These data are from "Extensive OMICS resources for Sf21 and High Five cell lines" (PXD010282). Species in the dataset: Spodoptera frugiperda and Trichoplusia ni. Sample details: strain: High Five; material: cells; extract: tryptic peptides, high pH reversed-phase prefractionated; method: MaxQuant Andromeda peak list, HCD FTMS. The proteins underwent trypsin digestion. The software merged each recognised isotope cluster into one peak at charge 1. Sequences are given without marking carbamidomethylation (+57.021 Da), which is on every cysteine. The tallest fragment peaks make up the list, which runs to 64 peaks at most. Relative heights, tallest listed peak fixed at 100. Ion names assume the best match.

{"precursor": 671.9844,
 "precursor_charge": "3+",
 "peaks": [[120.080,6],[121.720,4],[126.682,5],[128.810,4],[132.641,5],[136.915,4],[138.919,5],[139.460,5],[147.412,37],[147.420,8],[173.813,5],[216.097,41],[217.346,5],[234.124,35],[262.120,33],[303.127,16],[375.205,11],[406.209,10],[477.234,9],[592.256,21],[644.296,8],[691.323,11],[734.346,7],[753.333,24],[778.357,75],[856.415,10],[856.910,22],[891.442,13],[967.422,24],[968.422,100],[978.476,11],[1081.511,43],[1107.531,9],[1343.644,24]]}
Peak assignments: y4 at 477.234; y5 at 592.256; y6 at 691.323; y7 at 778.357; y8 at 891.442; y9 at 978.476; y10 at 1107.531; y17²⁺ at 856.415; b2 at 216.097; b3 at 303.127; PPGPG internal at 406.209
Interpretation: SQSPPGPGAQESLSVDDTNK
How sure: 90%
Other contenders: none
Chemical formula: C82H132N24O35; Mass error: +1.3 ppm; Bonds covered: 9 of 19; From protein: U4/U6.U5 tri-snRNP-associated protein 1 (LOC113497625, A0A7E5VXF9); Protein positions: 107-126; Taxon: Trichoplusia ni; Measured neutral mass: 2012.931 Da